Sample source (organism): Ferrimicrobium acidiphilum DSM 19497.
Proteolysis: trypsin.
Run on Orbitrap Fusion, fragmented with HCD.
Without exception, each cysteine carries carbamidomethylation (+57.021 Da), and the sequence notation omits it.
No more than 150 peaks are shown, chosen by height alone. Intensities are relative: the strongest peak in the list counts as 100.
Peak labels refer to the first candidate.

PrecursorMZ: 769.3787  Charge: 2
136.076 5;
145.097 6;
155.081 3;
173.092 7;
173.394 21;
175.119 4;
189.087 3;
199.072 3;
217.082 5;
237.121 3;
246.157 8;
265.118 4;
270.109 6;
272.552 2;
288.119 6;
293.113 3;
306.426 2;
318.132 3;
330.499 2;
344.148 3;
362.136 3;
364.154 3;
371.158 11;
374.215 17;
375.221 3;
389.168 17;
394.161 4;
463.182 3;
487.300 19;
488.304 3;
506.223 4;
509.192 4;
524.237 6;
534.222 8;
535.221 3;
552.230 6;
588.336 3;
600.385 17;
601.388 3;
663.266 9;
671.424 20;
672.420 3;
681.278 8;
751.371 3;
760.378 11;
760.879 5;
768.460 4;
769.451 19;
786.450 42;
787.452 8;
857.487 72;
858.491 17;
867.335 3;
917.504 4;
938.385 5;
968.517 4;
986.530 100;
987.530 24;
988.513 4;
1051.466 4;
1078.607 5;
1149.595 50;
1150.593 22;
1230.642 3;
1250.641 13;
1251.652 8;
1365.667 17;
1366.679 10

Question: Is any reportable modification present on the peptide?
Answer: No reportable modification.

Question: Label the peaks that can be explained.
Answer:
  175.119 y1+
  246.157 y2+
  374.215 y3+
  487.300 y4+
  600.385 y5+
  671.424 y6+
  786.450 y7+
  857.487 y8+
  986.530 y9+
  1149.595 y10+
  1250.641 y11+
  1365.667 y12+
  173.092 b2+
  288.119 b3+
  389.168 b4+
  552.230 b5+
  681.278 b6+
  867.335 b8+
  938.385 b9+
  1051.466 b10+
  968.517 y9-H2O+
  155.081 b2-H2O+
  270.109 b3-H2O+
  371.158 b4-H2O+
  534.222 b5-H2O+
  663.266 b6-H2O+
  145.097 a2+
  524.237 a5+
  760.378 precursor-H2O++
  189.087 internal-TD-CO
  199.072 internal-TD-H2O
  217.082 internal-TD
  265.118 internal-TY
  293.113 internal-YE
  318.132 internal-TDT
  364.154 internal-YEA
  394.161 internal-TYE
  509.192 internal-DTYE
  136.076 Imm-Y
  375.221 y3+ iso1
  488.304 y4+ iso1
  535.221 b5-H2O+ iso1
  601.388 y5+ iso1
  760.879 precursor-H2O++ iso1
  787.452 y7+ iso1
  858.491 y8+ iso1
  987.530 y9+ iso1
  1150.593 y10+ iso1
  1251.652 y11+ iso1
  1366.679 y12+ iso1

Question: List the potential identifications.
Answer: ATDTYEADALLQAR, firm

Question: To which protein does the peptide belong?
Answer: Putative FAD-linked oxidoreductase (FEAC_02110, A0A0D8FY07), residues 326 to 339.

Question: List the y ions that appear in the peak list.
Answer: y1, y2, y3, y4, y5, y6, y7, y8, y9, y10, y11 and y12.

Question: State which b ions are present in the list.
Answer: b2, b3, b4, b5, b6, b8, b9 and b10.